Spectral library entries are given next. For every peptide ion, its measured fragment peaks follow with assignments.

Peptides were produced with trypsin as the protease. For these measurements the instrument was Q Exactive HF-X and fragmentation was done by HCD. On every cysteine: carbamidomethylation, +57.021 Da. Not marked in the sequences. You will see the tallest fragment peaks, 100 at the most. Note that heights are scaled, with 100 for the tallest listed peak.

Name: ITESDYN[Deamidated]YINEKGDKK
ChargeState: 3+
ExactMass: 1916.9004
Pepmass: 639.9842
mz_values: [102.057,129.104,130.088,136.078,142.125,147.115,152.110,167.084,185.095,186.126,187.147,197.131,201.126,203.105,212.106,213.090,215.142,217.436,221.095,229.096,231.101,235.147,243.138,244.169,245.115,249.164,251.105,263.143,275.212,279.101,300.914,300.957,314.102,320.164,323.211,326.176,332.113,341.223,350.139,358.214,433.162,447.203,447.264,459.737,472.264,481.162,516.287,520.253,547.804,564.302,564.800,575.357,577.805,585.811,586.315,586.815,589.763,590.273,592.193,605.319,610.207,623.331,630.815,631.309,657.335,686.853,704.401,711.255,714.374,715.368,744.370,747.386,778.878,779.375,787.881,804.407,818.452,829.403,830.391,843.398,852.405,893.917,902.927,917.503,918.470,919.455,931.533,951.449,958.433,974.512,986.522,987.544,988.537,1015.466,1053.494,1094.600,1178.515,1179.529,1209.633,1372.685]
intensity_values: [5,35,11,100,25,25,6,5,77,6,65,33,5,18,5,5,50,5,7,9,16,98,5,17,5,7,8,30,38,5,5,7,6,11,5,18,10,70,6,14,8,5,10,8,7,6,5,7,29,5,16,9,7,11,18,59,5,10,4,21,5,6,7,6,5,31,6,6,16,8,12,7,5,8,32,30,12,16,12,20,33,9,42,5,6,5,15,7,7,5,9,17,24,69,5,24,8,9,20,5]
label: ["imm(E)","y1-H2O","y1-NH3","imm(Y)",null,"y1",null,null,null,null,"a2","b2-H2O",null,null,null,null,"b2",null,null,null,null,null,null,null,null,null,null,null,"y2",null,null,null,"int(ESD-H2O)",null,null,"b3-H2O","int(ESD)",null,null,null,"int(TESD)",null,"y4",null,null,"int(SDYN[Deamidated])",null,null,"y9^2",null,null,"y5",null,null,null,null,null,null,null,"y10^2",null,null,null,null,null,"y11^2","y6",null,null,null,"y12^2",null,"y13-H2O^2","y13-NH3^2","y13^2",null,"y7",null,null,"y14-H2O^2","y14^2","y15-H2O^2","y15^2",null,null,null,"y8",null,null,null,null,null,null,null,null,"y9",null,null,"y10","y11"]
Confidence in the match: near certain

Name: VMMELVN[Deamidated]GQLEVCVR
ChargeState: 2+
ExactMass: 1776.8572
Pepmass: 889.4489
mz_values: [101.072,104.055,119.500,120.083,129.104,136.078,147.115,155.120,157.136,173.131,175.121,185.131,185.167,186.125,201.126,203.124,213.162,214.122,215.143,227.106,231.120,232.144,243.136,261.094,263.091,263.179,275.173,288.207,292.133,297.159,315.172,322.158,329.151,342.207,350.154,362.162,371.197,374.179,392.137,396.230,414.244,434.225,463.213,473.253,491.205,493.259,502.309,505.220,525.271,533.295,559.337,560.332,572.320,576.294,587.805,604.293,605.305,662.339,674.356,677.379,703.359,711.338,748.417,775.419,787.444,788.457,817.524,819.452,871.446,872.468,874.395,903.484,920.495,960.506,973.526,974.525,1035.531,1036.558,1058.513,1075.533,1102.570,1103.573,1112.545,1138.029,1164.575,1165.542,1169.575,1170.576,1174.605,1233.606,1234.605,1251.613,1287.691,1334.650,1335.662,1364.701,1416.733,1463.730,1547.774,1565.802]
intensity_values: [6,8,4,9,10,28,8,8,18,5,14,18,7,13,10,17,6,14,7,7,29,6,10,20,5,5,7,25,5,15,8,6,5,6,7,9,5,19,14,21,10,13,5,13,17,4,4,15,5,13,11,7,6,8,6,18,5,10,14,5,6,5,5,9,10,8,4,4,5,5,7,8,6,23,13,15,6,13,6,100,9,16,5,4,5,6,5,5,54,5,12,19,19,4,14,12,8,8,5,5]
label: ["imm(Q)","imm(M)",null,null,null,null,null,null,null,null,"y1",null,null,null,null,"a2",null,null,null,null,"b2",null,null,null,null,null,null,null,null,null,null,null,null,"int(ELV)",null,"b3","int(QLE)","int(MEL)","int(MME)",null,null,"y3","a4","int(MELV)","b4",null,null,"int(MMEL)",null,"y4",null,null,null,"a5","y10^2","b5",null,"y5",null,null,"b6",null,null,"y6",null,null,null,null,null,null,null,"y7",null,"y8",null,null,null,null,"y9-NH3","y9",null,null,null,null,null,null,null,null,"y10",null,null,null,"y11",null,null,null,"y12",null,"y13",null]
Confidence in the match: near certain